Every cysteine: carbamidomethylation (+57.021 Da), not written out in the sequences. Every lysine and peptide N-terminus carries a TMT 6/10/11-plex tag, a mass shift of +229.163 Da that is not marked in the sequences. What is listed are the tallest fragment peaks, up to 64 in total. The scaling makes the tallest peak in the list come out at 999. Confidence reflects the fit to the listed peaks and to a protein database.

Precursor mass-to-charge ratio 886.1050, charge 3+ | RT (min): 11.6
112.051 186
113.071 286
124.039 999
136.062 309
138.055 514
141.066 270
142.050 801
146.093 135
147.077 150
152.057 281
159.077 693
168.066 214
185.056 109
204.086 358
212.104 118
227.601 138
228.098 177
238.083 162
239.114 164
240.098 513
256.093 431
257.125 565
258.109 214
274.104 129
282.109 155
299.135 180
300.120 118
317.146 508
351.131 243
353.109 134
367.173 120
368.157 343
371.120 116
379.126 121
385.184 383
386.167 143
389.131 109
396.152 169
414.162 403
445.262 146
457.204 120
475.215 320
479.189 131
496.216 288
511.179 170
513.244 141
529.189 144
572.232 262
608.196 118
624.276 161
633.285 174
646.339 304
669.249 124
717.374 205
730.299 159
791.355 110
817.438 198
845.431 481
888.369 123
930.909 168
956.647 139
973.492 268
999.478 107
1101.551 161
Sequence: GSASNAQQQQQQQQQQQQQQQ - 90%
Precursor mass error: +14.4 ppm | Explained intensity: 21% | Bonds covered: 7 of 20 | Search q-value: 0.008 | Source protein: Glucocorticoid receptor (Nr3c1, P06537) | Protein positions: 69-89 | Species: Mus musculus | Neutral mass: 2655.293 Da | Specificity: one end was not made by the enzyme
Assigned peaks:
257.125 → y2-H2O
845.431 → b7
385.184 → y3-H2O
646.339 → b5
973.492 → b8
258.109 → y2-NH3
717.374 → b6
817.438 → a7
1101.551 → b9
147.077 → y1
445.262 → b3
386.167 → y3-NH3
513.244 → y4-H2O

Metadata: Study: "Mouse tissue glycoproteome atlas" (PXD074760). The origin of the sample is Mus musculus. Cleaved with trypsin. Acquired on Orbitrap Exploris 240 with HCD.